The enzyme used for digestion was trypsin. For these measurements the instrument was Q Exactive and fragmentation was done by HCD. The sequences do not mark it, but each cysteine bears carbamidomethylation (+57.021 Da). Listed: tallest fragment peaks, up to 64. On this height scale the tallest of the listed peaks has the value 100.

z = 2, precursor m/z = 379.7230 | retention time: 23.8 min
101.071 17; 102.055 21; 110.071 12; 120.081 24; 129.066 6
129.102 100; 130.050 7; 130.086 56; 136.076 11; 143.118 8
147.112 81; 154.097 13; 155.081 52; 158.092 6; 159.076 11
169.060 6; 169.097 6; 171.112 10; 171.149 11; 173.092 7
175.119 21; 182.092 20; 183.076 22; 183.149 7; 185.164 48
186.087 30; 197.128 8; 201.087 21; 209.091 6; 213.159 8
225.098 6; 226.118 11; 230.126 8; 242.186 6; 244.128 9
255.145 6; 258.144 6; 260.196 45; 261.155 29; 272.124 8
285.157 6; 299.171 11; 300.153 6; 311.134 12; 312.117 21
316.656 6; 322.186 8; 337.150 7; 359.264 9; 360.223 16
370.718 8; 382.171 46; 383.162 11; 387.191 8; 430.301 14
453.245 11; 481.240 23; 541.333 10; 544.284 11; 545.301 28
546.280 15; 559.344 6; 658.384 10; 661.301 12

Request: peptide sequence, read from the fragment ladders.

Neutral precursor mass: 757.431 Da, from m/z 379.7230 at charge 2+.

y series (read from the C-terminus; start 19.018, water plus a proton):
y1 147.112: +128.094 = K
y2 260.196: +113.084 = L/I
y3 359.264: +99.068 = V
y4 430.301: +71.037 = A
y5 559.344: +129.043 = E
Gap from the last y ion to MH+: 199.09 = a mass that would fit A + Q

Sequence with mass gaps: [199.09]EAVLK. Each L may be isoleucine.

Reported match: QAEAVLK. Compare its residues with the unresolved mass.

Gap 199.09 -> QA (199.096)
Whole peptide: calculated 757.433 Da, measured 757.431.

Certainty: 0.99
Assignments: {"y1": 147.112, "y2": 260.196, "y3": 359.264, "y4": 430.301, "y5": 559.344, "y1-H2O": 129.102, "y1-NH3": 130.086, "y2-H2O": 242.186, "y5-H2O": 541.333, "b2-H2O": 182.092, "b2-NH3": 183.076, "b3-H2O": 311.134, "b3-NH3": 312.117, "b4-H2O": 382.171, "b5-H2O": 481.240, "a1": 101.071, "prec-H2O++": 370.718, "internal AEA": 272.124, "internal EAV": 300.153, "imm(E)": 102.055}